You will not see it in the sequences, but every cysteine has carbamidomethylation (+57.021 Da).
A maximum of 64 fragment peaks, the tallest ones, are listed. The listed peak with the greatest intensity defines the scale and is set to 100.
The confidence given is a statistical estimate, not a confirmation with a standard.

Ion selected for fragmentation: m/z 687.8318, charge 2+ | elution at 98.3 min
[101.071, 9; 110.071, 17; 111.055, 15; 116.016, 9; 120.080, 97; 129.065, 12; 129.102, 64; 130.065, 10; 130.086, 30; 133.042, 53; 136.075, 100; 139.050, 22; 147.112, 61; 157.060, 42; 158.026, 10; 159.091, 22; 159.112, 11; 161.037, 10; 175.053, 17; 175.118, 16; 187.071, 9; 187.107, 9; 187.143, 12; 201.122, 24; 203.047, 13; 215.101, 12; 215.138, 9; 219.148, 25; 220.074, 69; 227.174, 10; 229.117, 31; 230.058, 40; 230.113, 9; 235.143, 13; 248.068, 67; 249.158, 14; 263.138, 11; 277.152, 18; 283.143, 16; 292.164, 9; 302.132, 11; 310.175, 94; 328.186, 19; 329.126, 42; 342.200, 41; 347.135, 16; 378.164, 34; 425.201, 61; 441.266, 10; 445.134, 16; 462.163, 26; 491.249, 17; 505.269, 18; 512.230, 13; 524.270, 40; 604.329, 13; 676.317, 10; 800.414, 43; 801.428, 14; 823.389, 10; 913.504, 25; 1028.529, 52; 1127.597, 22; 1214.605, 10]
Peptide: CSVDLLYVDYK
How sure: high, 99%
Modifications: only the fixed ones
Chemical formula: C62H95N13O20S
Calculated monoisotopic mass: 1373.6537 Da
Precursor error: -3.4 ppm
Bond coverage: 8 of 10
Observed mass: 1373.649 Da
Residues the ladder does not order: C1-S2, L6-Y7
Ion assignments: 147.112 (y1), 310.175 (y2), 425.201 (y3), 524.270 (y4), 800.414 (y6), 913.504 (y7), 1028.529 (y8), 1127.597 (y9), 248.068 (b2), 347.135 (b3), 462.163 (b4), 129.102 (y1-H2O), 130.086 (y1-NH3), 292.164 (y2-H2O), 230.058 (b2-H2O), 329.126 (b3-H2O), 133.042 (a1), 220.074 (a2), 159.112 (int. SV-CO), 187.107 (int. SV), 201.122 (int. DL-CO), 215.101 (int. VD), 227.174 (int. LL), 229.117 (int. DL), 235.143 (int. YV-CO), 249.158 (int. LY-CO), 263.138 (int. YV), 277.152 (int. LY), 302.132 (int. SVD), 328.186 (int. VDL), 342.200 (int. DLL), 378.164 (int. YVD), 441.266 (int. VDLL), 491.249 (int. LYVD), 136.075 (immonium Y)

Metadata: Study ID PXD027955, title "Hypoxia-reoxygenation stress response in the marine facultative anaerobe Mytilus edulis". The sample was sourced from Mytilus edulis. Conditions of this sample: material: digestive gland mitochondria; extract: phosphoprotein enrichment; treatment: hypoxia-reoxygenation (10 min anoxia, 15 min reoxygenation). The digest was prepared with trypsin. The spectra were recorded on Q Exactive.